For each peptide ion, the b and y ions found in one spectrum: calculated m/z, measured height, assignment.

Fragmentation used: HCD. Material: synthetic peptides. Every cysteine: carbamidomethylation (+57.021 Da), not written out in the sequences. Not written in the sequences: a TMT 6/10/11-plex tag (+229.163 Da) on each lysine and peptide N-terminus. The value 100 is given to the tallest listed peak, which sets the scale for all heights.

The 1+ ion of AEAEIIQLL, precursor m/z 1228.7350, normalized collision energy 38
301.207 10 b1+
430.250 26 b2+
501.287 21 b3+
630.330 100 b4+
743.414 41 b5+
856.498 15 b6+
984.556 8 b7+

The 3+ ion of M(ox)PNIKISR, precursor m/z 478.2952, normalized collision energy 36
175.119 50 y1+
377.206 12 b1+
528.840 100 y7++
1058.643 6 b5+

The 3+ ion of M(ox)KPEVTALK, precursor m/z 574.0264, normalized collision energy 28
367.735 70 b2++
376.276 66 y1+
377.206 16 b1+
480.783 100 b4++
489.360 46 y2+
493.808 10 y7++
530.317 78 b5++
560.397 41 y3+
580.841 53 b6++
616.360 41 b7++
661.445 59 y4+
672.437 36 y8++
734.464 4 b2+
760.513 36 y5+
986.608 28 y7+

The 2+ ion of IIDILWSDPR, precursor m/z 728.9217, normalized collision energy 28
175.119 1 y1+
272.172 100 y2+
343.254 2 b1+
456.338 1 b2+
571.365 4 b3+
684.449 2 b4+
797.533 2 b5+
886.478 1 y7+
1185.672 20 b8+

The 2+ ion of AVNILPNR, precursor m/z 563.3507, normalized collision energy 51
175.119 33 y1+
289.162 2 y2+
301.207 41 b1+
386.215 16 y3+
400.276 38 b2+
499.299 5 y4+
514.319 100 b3+
612.383 2 y5+
627.403 12 b4+
726.426 2 y6+
740.487 1 b5+
825.494 1 y7+

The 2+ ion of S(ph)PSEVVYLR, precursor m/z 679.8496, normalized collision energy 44
175.119 100 y1+
288.203 14 y2+
397.169 30 b1+
451.266 15 y3+
550.335 13 y4+
649.403 25 y5+
710.296 9 b4+
778.446 7 y6+
809.364 8 b5+
865.478 12 y7+
908.433 3 b6+
962.531 33 y8+

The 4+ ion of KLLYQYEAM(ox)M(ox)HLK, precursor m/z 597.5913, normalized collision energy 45
294.218 18 b1++
313.713 17 y3++
350.760 23 b2++
376.276 92 y1+
407.302 47 b3++
488.833 48 b4++
489.360 88 y2+
552.863 100 b5++
587.428 9 b1+
626.419 20 y3+
634.394 40 b6++
698.916 59 b7++
700.512 6 b2+
734.434 26 b8++
773.454 2 y4+
807.952 2 b9++
813.596 8 b3+
976.660 10 b4+
1104.718 7 b5+
1396.824 2 b7+

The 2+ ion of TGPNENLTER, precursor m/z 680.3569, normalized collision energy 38
175.119 100 y1+
304.162 11 y2+
331.218 48 b1+
388.239 42 b2+
405.209 11 y3+
599.335 27 b4+
632.336 40 y5+
728.378 48 b5+
761.379 12 y6+
842.421 68 b6+
955.505 27 b7+
972.474 23 y8+
1029.496 72 y9+
1056.552 19 b8+
1185.595 41 b9+

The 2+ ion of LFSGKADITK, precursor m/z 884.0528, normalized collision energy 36
343.254 58 b1+
376.276 62 y1+
477.323 35 y2+
490.323 31 b2+
577.355 14 b3+
589.353 63 b7++
590.407 83 y3+
595.879 11 y7++
634.376 7 b4+
639.395 10 y8++
645.895 7 b8++
696.419 6 b9++
705.434 33 y4+
712.929 31 y9++
991.634 26 b5+
1062.671 16 b6+
1177.698 100 b7+
1190.751 16 y7+
1277.783 27 y8+
1290.782 19 b8+
1391.830 10 b9+
1424.851 32 y9+

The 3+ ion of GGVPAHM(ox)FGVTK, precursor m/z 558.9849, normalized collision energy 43
287.192 3 b1+
344.213 17 b2+
374.719 34 b6++
376.276 26 y1+
443.282 89 b3+
448.237 6 b7++
477.323 37 y2+
540.334 12 b4+
576.392 9 y3+
611.371 100 b5+
633.413 24 y4+
748.430 2 b6+
780.482 16 y5+

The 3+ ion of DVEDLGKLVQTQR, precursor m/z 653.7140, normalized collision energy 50
175.119 61 y1+
303.178 11 y2+
345.197 95 b1+
404.225 9 y3+
444.266 28 b2+
532.284 10 y4+
573.308 29 b3+
608.353 34 b7++
631.352 10 y5+
636.404 2 y9++
664.895 7 b8++
688.335 100 b4+
744.436 12 y6+
801.419 14 b5+
858.441 18 b6+
1158.716 2 y8+
1215.698 1 b7+
1271.800 2 y9+

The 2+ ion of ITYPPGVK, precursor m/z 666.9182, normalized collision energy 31
315.213 1 y4++
343.254 28 b1+
363.739 11 y5++
376.276 12 y1+
444.302 27 b2+
475.344 2 y2+
532.366 6 y3+
607.365 57 b3+
629.418 19 y4+
704.418 4 b4+
726.471 100 y5+
858.492 1 b6+
889.534 14 y6+
957.561 4 b7+
990.582 23 y7+

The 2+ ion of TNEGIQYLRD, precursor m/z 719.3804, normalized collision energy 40
134.045 1 y1+
290.146 15 y2+
331.218 28 b1+
403.230 12 y3+
445.261 21 b2+
566.293 13 y4+
574.303 29 b3+
631.325 100 b4+
652.862 13 b9++
694.352 10 y5+
744.409 68 b5+
807.436 4 y6+
864.457 35 y7+
872.468 68 b6+
993.500 12 y8+
1035.531 17 b7+
1107.543 16 y9+
1148.615 7 b8+